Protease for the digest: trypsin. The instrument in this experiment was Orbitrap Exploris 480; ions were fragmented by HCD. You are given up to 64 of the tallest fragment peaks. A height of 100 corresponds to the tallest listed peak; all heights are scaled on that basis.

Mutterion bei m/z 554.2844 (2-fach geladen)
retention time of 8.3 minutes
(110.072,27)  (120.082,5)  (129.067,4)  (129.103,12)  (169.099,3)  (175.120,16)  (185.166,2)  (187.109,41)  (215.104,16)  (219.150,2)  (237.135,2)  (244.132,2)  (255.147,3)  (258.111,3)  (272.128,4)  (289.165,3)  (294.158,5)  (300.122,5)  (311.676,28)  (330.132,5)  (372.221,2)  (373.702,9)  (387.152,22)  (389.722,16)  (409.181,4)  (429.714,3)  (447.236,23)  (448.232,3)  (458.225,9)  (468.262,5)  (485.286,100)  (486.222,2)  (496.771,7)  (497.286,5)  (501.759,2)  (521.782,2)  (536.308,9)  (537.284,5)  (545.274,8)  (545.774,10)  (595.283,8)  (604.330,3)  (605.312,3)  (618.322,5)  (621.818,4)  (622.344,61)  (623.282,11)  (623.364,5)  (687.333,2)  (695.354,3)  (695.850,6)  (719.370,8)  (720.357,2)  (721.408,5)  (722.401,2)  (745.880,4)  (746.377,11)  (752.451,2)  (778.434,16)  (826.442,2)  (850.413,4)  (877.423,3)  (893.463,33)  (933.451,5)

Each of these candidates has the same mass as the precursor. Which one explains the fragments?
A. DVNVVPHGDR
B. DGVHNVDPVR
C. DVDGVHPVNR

Answer: C
Matching b and y ions: 6 for A, 6 for B and 17 for C.

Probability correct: 99%
Peaks accounted for: 175.120 (y1), 289.165 (y2), 485.286 (y4), 622.344 (y5), 311.676 (y5 2+), 721.408 (y6), 778.434 (y7), 389.722 (y7 2+), 893.463 (y8), 447.236 (y8 2+), 496.771 (y9 2+), 215.104 (b2), 330.132 (b3), 387.152 (b4), 486.222 (b5), 623.282 (b6), 933.451 (b9), 468.262 (y4-NH3), 605.312 (y5-NH3), 458.225 (b9-H2O 2+), 187.109 (a2), 595.283 (a6), 545.274 (parent-H2O 2+), 545.774 (parent-NH3 2+), 237.135 (internal VH), 272.128 (internal VDG), 294.158 (internal GVH), 448.232 (internal HPVN), 110.072 (H immonium)